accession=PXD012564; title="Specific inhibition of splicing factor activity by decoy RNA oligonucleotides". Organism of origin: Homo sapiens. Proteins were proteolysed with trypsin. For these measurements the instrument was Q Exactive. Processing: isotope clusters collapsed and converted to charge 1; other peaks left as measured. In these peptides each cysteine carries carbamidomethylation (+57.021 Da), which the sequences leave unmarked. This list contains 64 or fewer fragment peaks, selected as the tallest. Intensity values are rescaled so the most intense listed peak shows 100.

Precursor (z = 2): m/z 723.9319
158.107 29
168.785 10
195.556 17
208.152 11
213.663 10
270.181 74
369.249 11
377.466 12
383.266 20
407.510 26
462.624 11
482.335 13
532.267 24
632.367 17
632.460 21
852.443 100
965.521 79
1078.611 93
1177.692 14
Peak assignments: b3 = 270.181, b4 = 369.249, int GLVL = 383.266, b5 = 482.335, y7 = 852.443, y8 = 965.521, y9 = 1078.611, y10 = 1177.692
Interpretation: VGLVLLLQDYSVK, 0.90
Formula: C68H115N15O19; Precursor error: -0.1 ppm; Backbone bonds with an ion: 4 of 12; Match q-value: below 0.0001; Protein: RPA-related protein RADX (RADX, Q6NSI4); Location: 292-304; Order not fixed by the main ion series: V1-L3, L7-K13